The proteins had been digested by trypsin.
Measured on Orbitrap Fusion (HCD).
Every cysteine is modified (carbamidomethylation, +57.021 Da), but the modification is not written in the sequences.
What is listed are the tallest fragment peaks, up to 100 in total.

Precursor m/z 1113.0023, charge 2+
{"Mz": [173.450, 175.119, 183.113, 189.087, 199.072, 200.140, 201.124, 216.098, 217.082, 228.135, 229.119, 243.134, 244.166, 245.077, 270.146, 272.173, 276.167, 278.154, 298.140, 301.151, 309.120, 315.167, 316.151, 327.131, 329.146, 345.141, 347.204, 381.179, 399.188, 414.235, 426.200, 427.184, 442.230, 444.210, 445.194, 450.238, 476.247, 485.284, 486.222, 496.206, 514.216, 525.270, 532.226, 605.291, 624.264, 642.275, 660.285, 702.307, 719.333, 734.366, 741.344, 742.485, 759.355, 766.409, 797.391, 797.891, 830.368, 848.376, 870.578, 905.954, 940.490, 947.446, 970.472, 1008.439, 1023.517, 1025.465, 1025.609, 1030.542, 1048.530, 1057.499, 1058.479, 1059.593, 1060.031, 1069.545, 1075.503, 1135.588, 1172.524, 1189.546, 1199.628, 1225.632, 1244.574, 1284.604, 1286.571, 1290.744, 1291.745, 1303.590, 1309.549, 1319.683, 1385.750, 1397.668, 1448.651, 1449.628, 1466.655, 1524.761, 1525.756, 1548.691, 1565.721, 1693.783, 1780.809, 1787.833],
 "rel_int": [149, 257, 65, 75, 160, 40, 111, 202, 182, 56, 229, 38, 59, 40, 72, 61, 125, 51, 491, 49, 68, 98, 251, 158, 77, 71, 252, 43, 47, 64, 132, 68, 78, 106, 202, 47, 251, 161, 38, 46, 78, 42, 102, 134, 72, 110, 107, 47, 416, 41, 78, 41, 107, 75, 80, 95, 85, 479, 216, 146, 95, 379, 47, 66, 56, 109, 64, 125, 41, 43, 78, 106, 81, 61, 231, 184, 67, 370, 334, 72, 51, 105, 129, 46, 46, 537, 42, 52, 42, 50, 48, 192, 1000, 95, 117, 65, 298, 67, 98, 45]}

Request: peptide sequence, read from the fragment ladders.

In neutral form, the 2+ precursor at m/z 1113.0023 has a mass of 2223.990 Da.

y series (read from the C-terminus; start 19.018, water plus a proton):
y1 175.119: +156.101 = R
y2 276.167: +101.048 = T
y3 347.204: +71.037 = A
y4 476.247: +129.043 = E
y5 605.291: +129.044 = E
y6 719.333: +114.042 = N
y7 848.376: +129.043 = E
y8 947.446: +99.070 = V
y9 1075.503: +128.057 = Q
y10 1189.546: +114.043 = N
y11 1303.590: +114.044 = N
y12 1466.655: +163.065 = Y
y13 1565.721: +99.066 = V
y14 1693.783: +128.062 = Q
y15 1780.809: +87.026 = S
What remains between the final y ion and the whole peptide (MH+)? 444.19 = a gap, left open

The b series is read from the N-terminus and starts from a proton (1.007):
b2 217.082: +216.075 = maybe D + T, or E + S; order not shown
b3 316.151: +99.069 = V
b4 445.194: +129.043 = E
b5 532.226: +87.032 = S
b6 660.285: +128.059 = Q
b7 759.355: +99.070 = V

Putting the steps together: [216.075]VESQVYNNQVENEEATR. This is not a full sequence.

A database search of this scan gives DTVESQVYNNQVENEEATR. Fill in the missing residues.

216.075 = DT (calculated 216.075)
Peptide mass: 2223.988 Da (calculated).

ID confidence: 0.99
Annotation:
ion	m/z
y(12)	1466.655
y(11)	1303.590
b(3)-H2O	298.140
y(7)	848.376
y(6)	719.333
y(8)	947.446
y(10)	1189.546
y(13)	1565.721
y(1)	175.119
y(3)	347.204
y(4)	476.247
b(3)	316.151
y(9)	1075.503
internal-VE	229.119
internal-SQ	216.098
b(4)	445.194
y(12)-NH3	1449.628
b(2)	217.082
b(2)-H2O	199.072
internal-ESQ-H2O	327.131
y(5)	605.291
y(11)-NH3	1286.571
y(2)	276.167
internal-TV	201.124
b(6)-H2O	642.275
b(6)	660.285
b(7)	759.355
internal-VESQ	444.210
b(5)	532.226
y(15)	1780.809
internal-SQV	315.167
y(7)-H2O	830.368
y(9)-NH3	1058.479
b(7)-H2O	741.344
b(5)-H2O	514.216
a(2)	189.087
internal-ESQ	345.141
b(4)-H2O	427.184
y(14)	1693.783
y(10)-NH3	1172.524
y(13)-NH3	1548.691
internal-TV-H2O	183.113
internal-QV	228.135
y(12)-H2O	1448.651
y(6)-NH3	702.307
y(9)-H2O	1057.499
internal-QV-CO	200.140